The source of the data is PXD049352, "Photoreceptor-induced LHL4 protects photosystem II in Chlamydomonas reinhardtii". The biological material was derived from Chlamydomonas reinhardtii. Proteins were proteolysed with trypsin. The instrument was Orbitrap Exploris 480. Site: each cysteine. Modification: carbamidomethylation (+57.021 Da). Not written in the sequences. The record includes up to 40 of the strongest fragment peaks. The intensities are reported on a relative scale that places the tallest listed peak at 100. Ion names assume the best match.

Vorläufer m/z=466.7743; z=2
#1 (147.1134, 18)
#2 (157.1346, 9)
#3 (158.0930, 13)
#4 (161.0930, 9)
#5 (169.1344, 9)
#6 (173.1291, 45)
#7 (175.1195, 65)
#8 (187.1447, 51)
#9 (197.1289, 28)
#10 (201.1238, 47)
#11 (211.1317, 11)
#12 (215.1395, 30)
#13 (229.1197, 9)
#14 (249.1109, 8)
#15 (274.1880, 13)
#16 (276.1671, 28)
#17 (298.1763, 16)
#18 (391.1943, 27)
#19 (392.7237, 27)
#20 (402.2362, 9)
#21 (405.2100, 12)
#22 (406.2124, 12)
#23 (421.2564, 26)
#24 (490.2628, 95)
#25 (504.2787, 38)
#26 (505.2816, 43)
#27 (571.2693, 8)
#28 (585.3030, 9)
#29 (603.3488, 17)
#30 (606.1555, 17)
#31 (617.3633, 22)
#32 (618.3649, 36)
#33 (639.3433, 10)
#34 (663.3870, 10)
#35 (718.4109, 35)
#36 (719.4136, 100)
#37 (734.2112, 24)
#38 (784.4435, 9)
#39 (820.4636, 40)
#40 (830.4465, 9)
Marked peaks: y_1 175.1195, a_2 187.1447, y_4 504.2787, y_6 718.4109, b_2 215.1395, y_2 276.1671, b_2-H2O 197.1289, y_5 617.3633, b_3-H2O 298.1763, y_1-NH3 158.0930, y_3 405.2100
Suggested sequence: LTTLVETR
Conf.: confident
Close rivals: n/a
Modified residues: none
Formula: C40H73N11O14
Intensity explained: 32%
Protein: Letm1 RBD domain-containing protein (CHLRE_12g538700v5, A8IVB2)
Residues: 145-152
Order taken from the database: L1-T2